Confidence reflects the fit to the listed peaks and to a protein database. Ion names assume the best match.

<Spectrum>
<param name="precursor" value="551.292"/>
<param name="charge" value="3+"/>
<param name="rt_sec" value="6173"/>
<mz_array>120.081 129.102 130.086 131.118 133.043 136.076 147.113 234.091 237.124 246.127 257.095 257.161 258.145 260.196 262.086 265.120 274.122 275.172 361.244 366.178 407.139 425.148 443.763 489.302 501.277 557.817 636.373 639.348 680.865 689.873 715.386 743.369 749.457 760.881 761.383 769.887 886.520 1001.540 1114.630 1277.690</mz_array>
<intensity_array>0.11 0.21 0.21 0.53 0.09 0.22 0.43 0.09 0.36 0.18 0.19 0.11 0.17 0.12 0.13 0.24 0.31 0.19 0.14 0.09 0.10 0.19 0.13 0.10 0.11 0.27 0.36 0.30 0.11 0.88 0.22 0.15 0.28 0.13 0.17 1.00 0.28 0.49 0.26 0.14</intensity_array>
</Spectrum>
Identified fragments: {"y1+ +K": 147.11, "y2+ +I": 260.20, "y3+ +T": 361.24, "y4+ +Q": 489.30, "y5+ +F": 636.37, "y6+ +L": 749.46, "y7+ +H": 886.52, "y7++": 443.76, "y8+ +D": 1001.54, "y8++": 501.28, "y9+ +I": 1114.63, "y9++": 557.82, "y10+ +Y": 1277.69, "y10++": 639.35, "y11++ +T": 689.87, "y12++ +C[Carbamidomethyl]": 769.89, "b2+ +IC[Carbamidomethyl]": 274.12, "y1-H2O+": 129.10, "y1-NH3+": 130.09, "y11-H2O++": 680.87, "y12-H2O++": 760.88, "a2+": 246.13, "internal-C[Carbamidomethyl]T-CO": 234.09, "internal-TY-CO": 237.12, "internal-C[Carbamidomethyl]T": 262.09, "internal-TY": 265.12, "internal-IDH": 366.18, "internal-C[Carbamidomethyl]TY-H2O": 407.14, "internal-C[Carbamidomethyl]TY": 425.15, "imm(F)": 120.08, "imm(C(cam))": 133.04, "imm(Y)": 136.08, "y12-H2O++ 13C": 761.38}
Plausible peptides:
#1 IC[Carbamidomethyl]TYIDHLFQTIK (confidence 0.99)
Elemental formula: C76H118N18O21S
Calculated mass: 1650.8440 Da
Intensity explained: 84%
Bonds covered: 12 of 12
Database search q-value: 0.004
Source protein: 5'-3' exoribonuclease 1 (XRN1, P22147)
Order not shown by the fragments: none

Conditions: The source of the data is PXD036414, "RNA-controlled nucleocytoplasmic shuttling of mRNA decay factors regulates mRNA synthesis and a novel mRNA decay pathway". The sample analysed here came from Saccharomyces cerevisiae. Proteolysis was carried out with trypsin. Instrument used: Q Exactive. Fragmentation used: HCD.